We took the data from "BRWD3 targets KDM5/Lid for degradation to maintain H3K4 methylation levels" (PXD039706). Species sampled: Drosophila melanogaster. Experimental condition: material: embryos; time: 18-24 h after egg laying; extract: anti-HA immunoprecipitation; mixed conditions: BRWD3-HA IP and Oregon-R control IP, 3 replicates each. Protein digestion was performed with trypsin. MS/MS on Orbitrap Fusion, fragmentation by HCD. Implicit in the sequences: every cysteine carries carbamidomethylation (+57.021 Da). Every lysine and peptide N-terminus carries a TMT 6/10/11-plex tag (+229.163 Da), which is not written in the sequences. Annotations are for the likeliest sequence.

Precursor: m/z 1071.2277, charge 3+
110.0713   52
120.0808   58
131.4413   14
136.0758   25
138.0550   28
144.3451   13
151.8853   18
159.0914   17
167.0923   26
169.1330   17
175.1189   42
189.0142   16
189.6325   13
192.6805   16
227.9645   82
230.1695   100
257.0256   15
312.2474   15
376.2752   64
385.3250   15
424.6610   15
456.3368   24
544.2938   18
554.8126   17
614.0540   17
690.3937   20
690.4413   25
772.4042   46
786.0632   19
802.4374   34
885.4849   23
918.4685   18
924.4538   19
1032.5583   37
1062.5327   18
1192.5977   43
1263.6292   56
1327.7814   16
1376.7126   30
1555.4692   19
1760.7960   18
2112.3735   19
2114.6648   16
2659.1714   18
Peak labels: 110.0713 Imm-H | 120.0808 Imm-F | 175.1189 y1 | 230.1695 tag ion | 544.2938 b4 | 772.4042 b6 | 802.4374 y8 | 885.4849 b7 | 918.4685 b17^2 | 1032.5583 b8 | 1192.5977 y11 | 1263.6292 y12 | 1376.7126 y13
Top hit: EAGGVELFIGGIGPDGHIAFNEPGSSLVSR
Certainty: 0.90
Alternatives: -
Mods: only the fixed ones; Monoisotopic mass: 3210.6512 Da; Error: +3.1 ppm; Bond coverage: 9 of 29; Measured neutral mass: 3210.661 Da; Order not shown by the fragments: E1-G4, V5-E6, I9-H17, F20-E22, P23-S29